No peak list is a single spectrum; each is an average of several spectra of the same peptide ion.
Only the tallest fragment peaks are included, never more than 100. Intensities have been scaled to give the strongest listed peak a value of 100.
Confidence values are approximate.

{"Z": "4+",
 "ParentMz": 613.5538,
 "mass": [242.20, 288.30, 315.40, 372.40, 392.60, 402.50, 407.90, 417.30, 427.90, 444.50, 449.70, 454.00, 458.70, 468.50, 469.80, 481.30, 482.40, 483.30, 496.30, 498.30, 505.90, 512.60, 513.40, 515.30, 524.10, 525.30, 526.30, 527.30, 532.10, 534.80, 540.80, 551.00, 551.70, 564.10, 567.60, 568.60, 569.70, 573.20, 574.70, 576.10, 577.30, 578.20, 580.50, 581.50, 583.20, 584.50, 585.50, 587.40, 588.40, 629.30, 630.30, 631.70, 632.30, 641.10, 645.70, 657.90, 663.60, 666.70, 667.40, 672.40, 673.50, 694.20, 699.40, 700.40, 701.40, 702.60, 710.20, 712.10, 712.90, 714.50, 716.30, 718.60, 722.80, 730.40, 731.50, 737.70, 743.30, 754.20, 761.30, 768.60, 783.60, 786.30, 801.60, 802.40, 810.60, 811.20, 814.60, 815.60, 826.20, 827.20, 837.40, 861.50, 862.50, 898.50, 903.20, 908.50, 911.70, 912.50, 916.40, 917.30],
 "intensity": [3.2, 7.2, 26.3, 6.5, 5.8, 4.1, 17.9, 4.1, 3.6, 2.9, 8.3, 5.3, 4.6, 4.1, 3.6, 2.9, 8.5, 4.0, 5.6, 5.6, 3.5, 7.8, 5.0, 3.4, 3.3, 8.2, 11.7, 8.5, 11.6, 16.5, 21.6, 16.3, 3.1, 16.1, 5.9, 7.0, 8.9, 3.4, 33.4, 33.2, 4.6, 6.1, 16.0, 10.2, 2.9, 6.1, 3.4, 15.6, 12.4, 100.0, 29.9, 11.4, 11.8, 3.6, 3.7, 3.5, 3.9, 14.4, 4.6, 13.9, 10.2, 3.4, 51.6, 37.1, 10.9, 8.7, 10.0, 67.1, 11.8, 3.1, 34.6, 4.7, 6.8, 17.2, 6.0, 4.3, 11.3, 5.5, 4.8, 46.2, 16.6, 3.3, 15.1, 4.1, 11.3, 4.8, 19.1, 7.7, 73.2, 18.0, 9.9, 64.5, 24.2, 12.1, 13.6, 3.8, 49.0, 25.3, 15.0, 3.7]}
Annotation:
- y2+ +LR, 288.30
- y3+ +E, 417.30
- y5+ +PD, 629.30
- y5++, 315.40
- y6+ +T, 730.40
- y7+ +A, 801.60
- y8+ +D, 916.40
- b6+, 672.40
- b7+ +A, 743.30
- b8+ +A, 814.60
- b8++, 407.90
- b12++, 632.30
- b13++ +C(cam), 712.10
- b14++ +I, 768.60
- b15++ +D, 826.20
- b16++ +A, 861.50
- b16+++, 574.70
- y8-H2O+, 898.50
- b5-NH3+, 526.30
- b17-H2O++, 903.20
- b9+ or b17++, 911.70
- y5+ 13C, 630.30
- y6+ 13C, 731.50
- y7+ 13C, 802.40
- b8+ 13C, 815.60
- y8+ 13C, 917.30
Best hit: DRTGLEAAPHLTC(cam)IDATPDELR - secure
Chemical formula: C102H167N31O37S
Calculated mass: 2450.1860 Da
Protein's organism: Escherichia coli
Residues whose order the peaks leave open: D1-E6, P9-T12, P18-D19, L21-R22

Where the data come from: Organism: Escherichia coli. The peptide ions were fragmented by CID. Fragment m/z values are accurate only to about 0.5.